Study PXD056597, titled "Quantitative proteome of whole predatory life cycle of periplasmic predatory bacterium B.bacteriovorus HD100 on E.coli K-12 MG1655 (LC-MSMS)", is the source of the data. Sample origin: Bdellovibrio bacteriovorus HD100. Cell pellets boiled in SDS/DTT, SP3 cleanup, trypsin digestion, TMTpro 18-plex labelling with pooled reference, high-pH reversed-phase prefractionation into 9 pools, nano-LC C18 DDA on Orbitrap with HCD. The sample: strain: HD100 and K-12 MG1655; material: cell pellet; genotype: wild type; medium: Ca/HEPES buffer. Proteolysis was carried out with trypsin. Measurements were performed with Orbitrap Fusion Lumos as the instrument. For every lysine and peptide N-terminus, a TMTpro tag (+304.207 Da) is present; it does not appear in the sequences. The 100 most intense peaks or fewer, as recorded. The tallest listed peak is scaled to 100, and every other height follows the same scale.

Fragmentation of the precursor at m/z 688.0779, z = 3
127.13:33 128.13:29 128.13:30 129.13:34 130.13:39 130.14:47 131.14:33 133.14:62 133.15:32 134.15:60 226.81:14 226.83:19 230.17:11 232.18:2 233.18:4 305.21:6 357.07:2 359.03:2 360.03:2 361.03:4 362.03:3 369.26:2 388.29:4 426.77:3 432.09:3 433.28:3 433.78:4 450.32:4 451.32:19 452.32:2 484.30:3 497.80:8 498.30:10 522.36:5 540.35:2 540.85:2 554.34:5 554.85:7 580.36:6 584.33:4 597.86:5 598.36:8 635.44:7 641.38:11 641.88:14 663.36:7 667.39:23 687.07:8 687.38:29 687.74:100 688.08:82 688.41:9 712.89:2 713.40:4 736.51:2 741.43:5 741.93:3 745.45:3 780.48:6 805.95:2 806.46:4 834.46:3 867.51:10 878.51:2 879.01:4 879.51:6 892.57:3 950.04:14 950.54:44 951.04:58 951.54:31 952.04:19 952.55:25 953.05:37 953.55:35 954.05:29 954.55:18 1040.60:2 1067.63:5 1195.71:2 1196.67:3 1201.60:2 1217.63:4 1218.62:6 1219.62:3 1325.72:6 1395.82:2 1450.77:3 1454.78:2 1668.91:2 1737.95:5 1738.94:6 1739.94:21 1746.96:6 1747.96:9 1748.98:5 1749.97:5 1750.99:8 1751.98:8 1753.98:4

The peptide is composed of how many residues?
The peptide has 10 residues.

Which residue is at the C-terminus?
It is lysine (K).

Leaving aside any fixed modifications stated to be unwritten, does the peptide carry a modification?
No reportable modification.

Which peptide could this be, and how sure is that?
1) KEELSSISEK | 0.99

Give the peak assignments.
precursor+++ = 688.08; reporter ion = 133.14; reporter ion = 134.15; reporter ion = 130.14; reporter ion = 130.13; reporter ion = 129.13; reporter ion = 131.14; reporter ion = 127.13; reporter ion = 133.15; reporter ion = 128.13; reporter ion = 128.13; y3+ = 667.39; y1+ = 451.32; b6++ = 641.88; b3++ = 498.30; y5+ = 867.51; precursor+++ M+1 = 688.41; b5++ = 598.36; b4++ = 554.85; y9++ = 663.36; y2+ = 580.36; cleaved tag = 305.21; y9+ = 1325.72; y4+ = 780.48; y7+ = 1067.63; b9++ = 806.46; b2++ = 433.78; y8+ = 1196.67; y1+ M+1 = 452.32; b7+ = 1395.82; b1++ = 369.26; b5+ = 1195.71